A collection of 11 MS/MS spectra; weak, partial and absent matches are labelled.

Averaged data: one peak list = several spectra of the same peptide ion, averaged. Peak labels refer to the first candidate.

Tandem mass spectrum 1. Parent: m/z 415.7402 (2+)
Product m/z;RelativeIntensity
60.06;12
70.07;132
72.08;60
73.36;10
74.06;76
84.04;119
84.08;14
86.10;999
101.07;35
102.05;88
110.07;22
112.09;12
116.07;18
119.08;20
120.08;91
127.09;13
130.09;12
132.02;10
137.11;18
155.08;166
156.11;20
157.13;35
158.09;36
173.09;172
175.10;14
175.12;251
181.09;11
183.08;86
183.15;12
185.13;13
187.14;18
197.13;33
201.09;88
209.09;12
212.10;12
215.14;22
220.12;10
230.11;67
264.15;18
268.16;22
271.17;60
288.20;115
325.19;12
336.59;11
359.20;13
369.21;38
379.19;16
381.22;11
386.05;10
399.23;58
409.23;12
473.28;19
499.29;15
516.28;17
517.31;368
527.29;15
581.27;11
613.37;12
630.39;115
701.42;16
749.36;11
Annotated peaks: 175.12 [y1]; 288.20 [y2]; 517.31 [y4]; 630.39 [y5]; 201.09 [b2]; 158.09 [y1-NH3]; 271.17 [y2-NH3]; 399.23 [y3-NH3]; 499.29 [y4-H2O]; 613.37 [y5-NH3]; 183.08 [b2-H2O]; 102.05 [a1]; 173.09 [a2]; 157.13 [internal AL-CO]; 185.13 [internal AL]; 187.14 [internal LT-CO]; 197.13 [internal LT-H2O]; 212.10 [internal TQ-H2O]; 215.14 [internal LT]; 230.11 [internal TQ]; 74.06 [imm(T)]; 84.04 [imm(E-H2O)]; 86.10 [imm(L/I)]; 101.07 [imm(Q)]; 112.09 [imm(R-NH3)]
Shortlist:
1. EALTQLR (very high)
Formula: C35H63N11O12; Species: Mus musculus

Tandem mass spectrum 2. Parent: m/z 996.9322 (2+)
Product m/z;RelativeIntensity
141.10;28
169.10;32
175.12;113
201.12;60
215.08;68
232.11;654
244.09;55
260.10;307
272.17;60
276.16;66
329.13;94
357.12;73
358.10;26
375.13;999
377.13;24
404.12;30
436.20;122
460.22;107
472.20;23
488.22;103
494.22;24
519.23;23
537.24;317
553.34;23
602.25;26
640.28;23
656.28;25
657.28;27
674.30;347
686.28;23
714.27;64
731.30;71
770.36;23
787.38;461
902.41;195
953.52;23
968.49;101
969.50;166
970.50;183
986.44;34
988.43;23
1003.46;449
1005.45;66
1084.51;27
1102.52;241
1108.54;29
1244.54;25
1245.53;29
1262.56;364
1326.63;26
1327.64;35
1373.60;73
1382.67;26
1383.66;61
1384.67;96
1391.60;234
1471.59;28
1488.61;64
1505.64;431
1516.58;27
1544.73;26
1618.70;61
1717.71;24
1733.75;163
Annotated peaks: 175.12 [y1]; 276.16 [y2]; 436.20 [y3]; 537.24 [y4]; 674.30 [y5]; 787.38 [y6]; 902.41 [y7]; 1003.46 [y8]; 1102.52 [y9]; 1262.56 [y10]; 1391.60 [y11]; 1505.64 [y12]; 1733.75 [y14]; 260.10 [b2]; 375.13 [b3]; 488.22 [b4]; 602.25 [b5]; 731.30 [b6]; 519.23 [y4-H2O]; 657.28 [y5-NH3]; 770.36 [y6-NH3]; 986.44 [y8-NH3]; 1084.51 [y9-H2O]; 1244.54 [y10-H2O]; 1245.53 [y10-NH3]; 1488.61 [y12-NH3]; 357.12 [b3-H2O]; 714.27 [b6-NH3]; 232.11 [a2]; 460.22 [a4]; 201.12 [internal VT]; 244.09 [internal NE]; 404.12 [internal NEC[+57.0215]]; 472.20 [internal DINE]
Shortlist:
1. C[+57.0215]VDINEC[+57.0215]VTDLHTC[+57.0215]TR (very high)
Formula: C78H129N25O30S3; Species: Mus musculus

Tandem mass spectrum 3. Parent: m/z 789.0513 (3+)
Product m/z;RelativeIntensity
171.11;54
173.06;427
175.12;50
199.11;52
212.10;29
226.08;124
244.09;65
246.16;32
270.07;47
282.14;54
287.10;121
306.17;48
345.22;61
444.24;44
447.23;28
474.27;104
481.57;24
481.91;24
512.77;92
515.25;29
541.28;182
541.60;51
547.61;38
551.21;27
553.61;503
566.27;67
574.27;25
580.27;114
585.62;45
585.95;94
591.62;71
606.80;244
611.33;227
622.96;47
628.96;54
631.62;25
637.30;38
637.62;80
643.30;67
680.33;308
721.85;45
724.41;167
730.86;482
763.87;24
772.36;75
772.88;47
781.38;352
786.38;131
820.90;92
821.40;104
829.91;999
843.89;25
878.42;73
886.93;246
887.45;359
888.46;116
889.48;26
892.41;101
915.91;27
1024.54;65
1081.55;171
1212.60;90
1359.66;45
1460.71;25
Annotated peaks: 175.12 [y1]; 246.16 [y2]; 345.22 [y3]; 474.27 [y4]; 611.33 [y5]; 306.17 [y5²⁺]; 724.41 [y6]; 444.24 [y7²⁺]; 1024.54 [y8]; 512.77 [y8²⁺]; 1081.55 [y9]; 541.28 [y9²⁺]; 1212.60 [y10]; 606.80 [y10²⁺]; 1359.66 [y11]; 680.33 [y11²⁺]; 1460.71 [y12]; 730.86 [y12²⁺]; 781.38 [y13²⁺]; 829.91 [y14²⁺]; 886.93 [y15²⁺]; 721.85 [y12-H2O²⁺]; 772.88 [y13-NH3²⁺]; 820.90 [y14-H2O²⁺]; 878.42 [y15-NH3²⁺]; 447.23 [b4-NH3]; 786.38 [b7-H2O]; 171.11 [internal VA]; 199.11 [internal PT]; 212.10 [internal NP]; 226.08 [internal EN-H2O]; 244.09 [internal EN]; 821.40 [y14-H2O²⁺ iso1]; 887.45 [y15²⁺ iso1]
Shortlist:
1. TSFKENPTTFMGHYLHEVAR (very high)
Formula: C106H157N29O31S; Species: Mus musculus

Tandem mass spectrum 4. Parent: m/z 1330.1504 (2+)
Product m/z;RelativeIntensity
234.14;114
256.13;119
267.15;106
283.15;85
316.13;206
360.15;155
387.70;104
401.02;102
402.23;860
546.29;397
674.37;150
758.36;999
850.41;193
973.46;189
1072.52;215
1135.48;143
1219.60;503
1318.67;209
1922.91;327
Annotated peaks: 234.14 [y2]; 402.23 [y4]; 546.29 [y6]; 758.36 [y8]; 973.46 [y10]; 1072.52 [y11]; 1219.60 [y12]; 1318.67 [y13]; 674.37 [b6-CH4SO]; 267.15 [a2]; 256.13 [internal SPA]; 316.13 [internal PAM[+15.9949]]; 360.15 [internal PFD]
Shortlist:
1. FFKPAM[+15.9949]PFDLMVFVTNPDGSPASK (low)
2. FFKPAMPFDLM[+15.9949]VFVTNPDGSPASK (very low)
The site of the modification is ambiguous.
Species: Mus musculus

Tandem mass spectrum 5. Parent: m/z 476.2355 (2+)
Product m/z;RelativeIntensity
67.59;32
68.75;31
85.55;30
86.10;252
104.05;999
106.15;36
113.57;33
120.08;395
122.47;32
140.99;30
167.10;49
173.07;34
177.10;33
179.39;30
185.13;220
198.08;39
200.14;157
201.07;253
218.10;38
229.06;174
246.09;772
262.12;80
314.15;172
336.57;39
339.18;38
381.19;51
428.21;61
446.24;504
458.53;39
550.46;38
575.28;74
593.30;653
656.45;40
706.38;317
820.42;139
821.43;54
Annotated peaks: 593.30 [y5]; 706.38 [y6]; 820.42 [y7]; 246.09 [b2]; 200.14 [y2-H2O]; 575.28 [y5-H2O]; 229.06 [b2-NH3]; 218.10 [a2]; 185.13 [internal IA]; 86.10 [imm(L/I)]; 104.05 [imm(M)]; 821.43 [y7 iso1]
Shortlist:
1. MNLM[+15.9949]DIAK (high)
Formula: C39H70N10O13S2; Species: Mus musculus

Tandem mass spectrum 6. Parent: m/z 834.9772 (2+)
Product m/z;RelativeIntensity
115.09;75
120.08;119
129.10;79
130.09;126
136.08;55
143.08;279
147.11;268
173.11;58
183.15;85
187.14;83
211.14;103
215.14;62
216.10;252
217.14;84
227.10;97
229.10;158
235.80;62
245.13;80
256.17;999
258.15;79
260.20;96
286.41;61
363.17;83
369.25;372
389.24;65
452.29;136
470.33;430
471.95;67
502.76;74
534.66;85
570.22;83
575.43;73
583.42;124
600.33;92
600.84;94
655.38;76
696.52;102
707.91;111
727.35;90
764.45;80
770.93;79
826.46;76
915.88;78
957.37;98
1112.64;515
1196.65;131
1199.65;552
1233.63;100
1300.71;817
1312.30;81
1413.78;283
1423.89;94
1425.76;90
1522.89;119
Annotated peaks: 147.11 [y1]; 1112.64 [y8]; 1199.65 [y9]; 600.33 [y9²⁺]; 1300.71 [y10]; 1413.78 [y11]; 369.25 [b3]; 1522.89 [b12]; 129.10 [y1-H2O]; 130.09 [y1-NH3]; 452.29 [b4-H2O]; 826.46 [precursor-NH3²⁺]; 187.14 [internal LT-CO]; 215.14 [internal LT]; 120.08 [imm(F)]; 136.08 [imm(Y)]; 600.84 [y9²⁺ iso1]
Shortlist:
1. VRLTSIDKWFLYK (high)
Formula: C81H125N19O19; Species: Mus musculus

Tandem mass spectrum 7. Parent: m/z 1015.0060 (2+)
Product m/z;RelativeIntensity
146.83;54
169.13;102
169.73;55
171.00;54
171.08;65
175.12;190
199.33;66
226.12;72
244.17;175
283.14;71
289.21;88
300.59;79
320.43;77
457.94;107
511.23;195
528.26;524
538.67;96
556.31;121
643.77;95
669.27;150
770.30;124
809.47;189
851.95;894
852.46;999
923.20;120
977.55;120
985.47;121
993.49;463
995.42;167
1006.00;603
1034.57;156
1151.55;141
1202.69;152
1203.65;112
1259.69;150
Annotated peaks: 175.12 [y1]; 556.31 [y4]; 809.47 [b7-H2O]; 1006.00 [precursor-H2O²⁺]
Shortlist:
1. LSVMWPIWYHC[+57.0215]QRPR (low)

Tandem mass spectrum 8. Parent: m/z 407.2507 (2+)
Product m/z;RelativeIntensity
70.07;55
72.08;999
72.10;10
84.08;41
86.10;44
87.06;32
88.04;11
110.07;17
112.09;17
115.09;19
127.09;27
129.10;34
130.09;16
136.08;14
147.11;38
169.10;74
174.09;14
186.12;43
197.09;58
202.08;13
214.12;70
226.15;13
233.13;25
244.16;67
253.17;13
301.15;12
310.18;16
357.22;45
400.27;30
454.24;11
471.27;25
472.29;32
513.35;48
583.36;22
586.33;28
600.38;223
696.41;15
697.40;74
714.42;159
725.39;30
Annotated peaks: 147.11 [y1]; 244.16 [y2]; 400.27 [y3]; 513.35 [y4]; 600.38 [y5]; 714.42 [y6]; 214.12 [b2]; 301.15 [b3]; 129.10 [y1-H2O]; 130.09 [y1-NH3]; 226.15 [y2-H2O]; 583.36 [y5-NH3]; 696.41 [y6-H2O]; 697.40 [y6-NH3]; 197.09 [b2-NH3]; 186.12 [a2]; 174.09 [internal NS-CO]; 202.08 [internal NS]; 357.22 [internal SIR]; 471.27 [internal NSIR]; 70.07 [imm(P)]; 72.08 [imm(V)]; 84.08 [imm(K-NH3)]; 86.10 [imm(L/I)]; 87.06 [imm(N)]; 112.09 [imm(R-NH3)]
Shortlist:
1. VNSIRPK (high)
2. VNSRPIK (very low)
More than one peptide fits the precursor and some of the fragments.
Formula: C35H64N12O10; Species: Mus musculus

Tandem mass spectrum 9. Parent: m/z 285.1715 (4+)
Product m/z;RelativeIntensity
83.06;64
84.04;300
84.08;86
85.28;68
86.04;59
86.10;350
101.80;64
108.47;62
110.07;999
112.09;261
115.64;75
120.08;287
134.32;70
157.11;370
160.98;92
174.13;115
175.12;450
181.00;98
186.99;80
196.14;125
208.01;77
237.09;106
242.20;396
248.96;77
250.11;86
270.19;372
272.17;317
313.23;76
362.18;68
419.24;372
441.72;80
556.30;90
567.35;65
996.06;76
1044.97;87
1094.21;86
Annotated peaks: 175.12 [y1]; 272.17 [y2]; 419.24 [y3]; 556.30 [y4]; 270.19 [b2]; 157.11 [y1-H2O]; 242.20 [a2]; 313.23 [a3]; 84.04 [imm(Q-NH3)]; 86.10 [imm(L/I)]; 110.07 [imm(H)]; 112.09 [imm(R-NH3)]; 120.08 [imm(F)]
Shortlist:
1. RLAQIHFPR (very high)
Formula: C52H84N18O11

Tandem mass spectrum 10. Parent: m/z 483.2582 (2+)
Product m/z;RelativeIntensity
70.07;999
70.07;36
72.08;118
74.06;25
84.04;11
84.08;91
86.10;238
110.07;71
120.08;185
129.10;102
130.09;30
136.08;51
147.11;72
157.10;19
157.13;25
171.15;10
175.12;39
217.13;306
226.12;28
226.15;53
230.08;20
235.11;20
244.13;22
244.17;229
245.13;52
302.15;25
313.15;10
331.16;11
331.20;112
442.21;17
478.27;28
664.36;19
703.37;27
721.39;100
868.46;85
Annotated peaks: 147.11 [y1]; 244.17 [y2]; 331.20 [y3]; 478.27 [y4]; 721.39 [y6]; 868.46 [y7]; 245.13 [b2]; 129.10 [y1-H2O]; 130.09 [y1-NH3]; 226.15 [y2-H2O]; 703.37 [y6-H2O]; 217.13 [a2]; 235.11 [internal FS]; 244.13 [internal DK]; 70.07 [imm(P)]; 84.08 [imm(K-NH3)]; 120.08 [imm(F)]
Shortlist:
1. PFDKFSPK (very high)
Formula: C47H68N10O12

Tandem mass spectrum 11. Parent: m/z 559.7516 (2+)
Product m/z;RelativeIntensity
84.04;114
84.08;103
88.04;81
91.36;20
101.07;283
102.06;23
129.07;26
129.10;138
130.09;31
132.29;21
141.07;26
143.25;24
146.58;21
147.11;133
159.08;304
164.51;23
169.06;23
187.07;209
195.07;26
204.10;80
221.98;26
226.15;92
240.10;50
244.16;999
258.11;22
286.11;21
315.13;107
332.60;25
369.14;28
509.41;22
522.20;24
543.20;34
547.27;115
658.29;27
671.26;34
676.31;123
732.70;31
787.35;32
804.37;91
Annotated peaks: 147.11 [y1]; 244.16 [y2]; 547.27 [y5]; 676.31 [y6]; 804.37 [y7]; 187.07 [b2]; 315.13 [b3]; 129.10 [y1-H2O]; 130.09 [y1-NH3]; 226.15 [y2-H2O]; 658.29 [y6-H2O]; 787.35 [y7-NH3]; 169.06 [b2-H2O]; 88.04 [a1]; 159.08 [a2]; 240.10 [internal QE-H2O]; 258.11 [internal QE]; 84.04 [imm(E-H2O)]; 84.08 [imm(K-NH3)]; 101.07 [imm(Q)]; 102.06 [imm(E)]
Shortlist:
1. DAQQESTDPK (very high)
Formula: C44H71N13O21; Species: Mus musculus

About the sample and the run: Species: Mus musculus. For these spectra the fragmentation method was HCD.